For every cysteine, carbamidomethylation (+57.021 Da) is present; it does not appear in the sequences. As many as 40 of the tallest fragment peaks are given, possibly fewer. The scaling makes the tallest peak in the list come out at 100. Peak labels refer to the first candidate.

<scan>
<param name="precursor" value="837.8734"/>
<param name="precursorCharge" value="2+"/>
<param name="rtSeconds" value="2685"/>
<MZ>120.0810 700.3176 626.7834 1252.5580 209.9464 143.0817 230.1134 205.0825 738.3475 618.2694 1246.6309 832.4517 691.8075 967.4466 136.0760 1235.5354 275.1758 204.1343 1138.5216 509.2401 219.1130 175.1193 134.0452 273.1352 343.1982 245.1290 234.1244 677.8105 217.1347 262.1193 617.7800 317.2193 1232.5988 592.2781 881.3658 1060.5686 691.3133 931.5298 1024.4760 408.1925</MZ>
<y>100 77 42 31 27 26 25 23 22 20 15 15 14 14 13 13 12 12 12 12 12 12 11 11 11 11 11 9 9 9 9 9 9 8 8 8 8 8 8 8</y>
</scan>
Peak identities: 134.0452: y1, 205.0825: y2, 245.1290: b2, 408.1925: b3, 509.2401: b4, 738.3475: b6, 967.4466: b8, 1024.4760: b9, 1138.5216: b10, 1252.5580: b11, 592.2781: b5-H2O, 1235.5354: b11-NH3, 217.1347: a2, 143.0817: internal AA, 219.1130: internal FA, 230.1134: internal TQ, 234.1244: internal NF-CO, 262.1193: internal NF, 120.0810: F immonium, 136.0760: Y immonium
Shortlist:
- FPYTTQTQGNNFAAD [0.98]
Modifications: none
Molecular formula: C74H103N19O26
Theoretical neutral mass: 1673.7322 Da
Error: +0.0 ppm
Explained intensity: 53%
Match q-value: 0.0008
Observed mass: 1673.732 Da
Peptide ends: one end was not made by the enzyme

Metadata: Sample from Synechocystis sp. PCC 6803 substr. GT-I. Conditions of this sample: strain: PCC 6803 substrain GT-I; material: cells; medium: BG-11; setting: turbidostat photobioreactor, artificial day-night light regime, 7% CO2. The proteins underwent trypsin digestion. Recorded with HCD fragmentation (instrument: Q Exactive HF).